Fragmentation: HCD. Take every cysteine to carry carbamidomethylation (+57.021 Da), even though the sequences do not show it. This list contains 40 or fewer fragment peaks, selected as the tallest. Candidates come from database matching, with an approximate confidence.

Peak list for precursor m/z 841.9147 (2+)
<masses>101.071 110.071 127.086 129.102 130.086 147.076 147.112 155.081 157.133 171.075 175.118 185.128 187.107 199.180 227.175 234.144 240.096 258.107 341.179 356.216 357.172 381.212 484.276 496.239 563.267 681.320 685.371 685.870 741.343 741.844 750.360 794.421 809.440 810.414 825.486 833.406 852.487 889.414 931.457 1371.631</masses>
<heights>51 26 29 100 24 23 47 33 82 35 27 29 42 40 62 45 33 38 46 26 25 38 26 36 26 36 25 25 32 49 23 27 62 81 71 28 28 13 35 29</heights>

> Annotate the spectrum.
147.11 (y1), 234.14 (y2), 381.21 (y3), 496.24 (y4), 681.32 (y6), 931.46 (y8), 185.13 (b2), 889.41 (b9), 129.10 (y1-H2O), 130.09 (y1-NH3), 741.34 (y14-NH3²⁺), 157.13 (a2), 833.41 (parent-NH3²⁺), 101.07 (imm. Q), 110.07 (imm. H), 741.84 (y14-NH3²⁺ M+1)

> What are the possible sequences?
AIQGGTSHHLGQN(+0.98)FSK - good, 95%

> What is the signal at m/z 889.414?
The peak at m/z 889.414 is the ion b9, which here means the first 9 residues (AIQGGTSHH), charge 1+.

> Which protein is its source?
Bifunctional glutamate/proline--tRNA ligase (EPRS1, P07814), residues 1235 to 1250.

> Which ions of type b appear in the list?
b2 and b9.

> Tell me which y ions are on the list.
y1, y2, y3, y4, y6 and y8.